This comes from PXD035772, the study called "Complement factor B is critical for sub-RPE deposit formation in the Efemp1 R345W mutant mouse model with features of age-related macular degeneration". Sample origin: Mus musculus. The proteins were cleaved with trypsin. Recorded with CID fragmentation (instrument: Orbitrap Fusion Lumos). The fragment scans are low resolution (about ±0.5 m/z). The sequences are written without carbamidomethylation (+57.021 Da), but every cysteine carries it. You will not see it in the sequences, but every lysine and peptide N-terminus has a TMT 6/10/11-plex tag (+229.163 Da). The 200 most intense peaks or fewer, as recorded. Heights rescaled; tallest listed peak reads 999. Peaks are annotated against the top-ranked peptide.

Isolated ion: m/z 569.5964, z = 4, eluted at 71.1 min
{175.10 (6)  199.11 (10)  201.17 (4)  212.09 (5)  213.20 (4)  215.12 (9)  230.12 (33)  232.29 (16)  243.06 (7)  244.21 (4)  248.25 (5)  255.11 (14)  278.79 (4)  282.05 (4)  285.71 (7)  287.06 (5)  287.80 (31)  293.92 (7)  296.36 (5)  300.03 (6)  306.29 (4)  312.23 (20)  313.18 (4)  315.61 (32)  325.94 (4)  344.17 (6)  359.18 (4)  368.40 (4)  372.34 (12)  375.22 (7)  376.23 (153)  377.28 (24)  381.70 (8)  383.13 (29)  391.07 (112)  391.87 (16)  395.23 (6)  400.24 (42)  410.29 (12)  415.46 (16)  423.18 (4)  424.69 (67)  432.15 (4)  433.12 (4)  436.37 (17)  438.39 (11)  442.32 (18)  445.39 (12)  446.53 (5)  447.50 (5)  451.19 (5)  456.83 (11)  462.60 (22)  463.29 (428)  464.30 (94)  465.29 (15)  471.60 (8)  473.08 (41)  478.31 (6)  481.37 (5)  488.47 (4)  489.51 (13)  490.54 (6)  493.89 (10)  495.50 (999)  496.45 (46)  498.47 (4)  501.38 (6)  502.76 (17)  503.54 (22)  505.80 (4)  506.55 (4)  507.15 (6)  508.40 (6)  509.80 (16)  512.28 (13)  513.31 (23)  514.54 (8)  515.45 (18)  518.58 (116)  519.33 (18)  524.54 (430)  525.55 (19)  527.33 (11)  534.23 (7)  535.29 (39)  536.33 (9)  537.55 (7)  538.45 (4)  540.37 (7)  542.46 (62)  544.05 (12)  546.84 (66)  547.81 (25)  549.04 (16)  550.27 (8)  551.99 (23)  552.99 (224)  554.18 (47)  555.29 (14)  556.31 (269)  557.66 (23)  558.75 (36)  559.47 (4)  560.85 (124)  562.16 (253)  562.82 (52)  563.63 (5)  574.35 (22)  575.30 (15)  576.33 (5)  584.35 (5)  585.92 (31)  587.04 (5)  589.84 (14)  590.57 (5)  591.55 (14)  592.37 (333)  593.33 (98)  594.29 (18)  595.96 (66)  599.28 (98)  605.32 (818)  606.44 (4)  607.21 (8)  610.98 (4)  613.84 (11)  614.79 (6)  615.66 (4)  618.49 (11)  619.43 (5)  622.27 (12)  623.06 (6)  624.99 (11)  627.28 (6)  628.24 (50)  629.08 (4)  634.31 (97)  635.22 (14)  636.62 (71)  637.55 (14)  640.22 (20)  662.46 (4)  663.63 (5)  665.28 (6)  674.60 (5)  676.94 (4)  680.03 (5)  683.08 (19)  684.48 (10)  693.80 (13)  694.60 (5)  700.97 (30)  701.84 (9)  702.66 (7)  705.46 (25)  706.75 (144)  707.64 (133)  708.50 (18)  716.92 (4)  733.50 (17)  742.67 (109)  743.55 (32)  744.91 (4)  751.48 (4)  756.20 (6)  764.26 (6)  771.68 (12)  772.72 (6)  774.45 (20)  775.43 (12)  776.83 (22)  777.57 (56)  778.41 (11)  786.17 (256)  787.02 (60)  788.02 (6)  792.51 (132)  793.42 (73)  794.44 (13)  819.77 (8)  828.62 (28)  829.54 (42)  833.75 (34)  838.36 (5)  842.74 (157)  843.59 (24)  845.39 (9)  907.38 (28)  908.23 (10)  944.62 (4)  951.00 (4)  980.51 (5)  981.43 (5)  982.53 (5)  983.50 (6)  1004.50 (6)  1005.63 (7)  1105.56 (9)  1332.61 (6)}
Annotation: 376.23 (y1 +K), 463.29 (y2 +S), 592.37 (y3 +E), 705.46 (y4 +L), 792.51 (y5 +S), 473.08 (b2^2 +KK), 585.92 (b4^2 +PE), 636.62 (b5^2 +T), 742.67 (b7^2 +PD), 495.50 (b7^3), 786.17 (b8^2 +S), 524.54 (b8^3), 842.74 (b9^2 +L), 562.16 (b9^3), 605.32 (b10^3 +E), 634.31 (b11^3 +S), 574.35 (y3-H2O), 377.28 (y1 13C), 464.30 (y2 13C), 593.33 (y3 13C), 793.42 (y5 13C)
Putative peptide: KKPETPDSLESK, probability 99%
Modified residues: only the fixed ones
Precursor error: -1.8 ppm
Share of listed intensity explained: 56%
Backbone bonds with an ion: 8 of 11
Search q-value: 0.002
Organism: Mus musculus
Observed mass: 2274.356 Da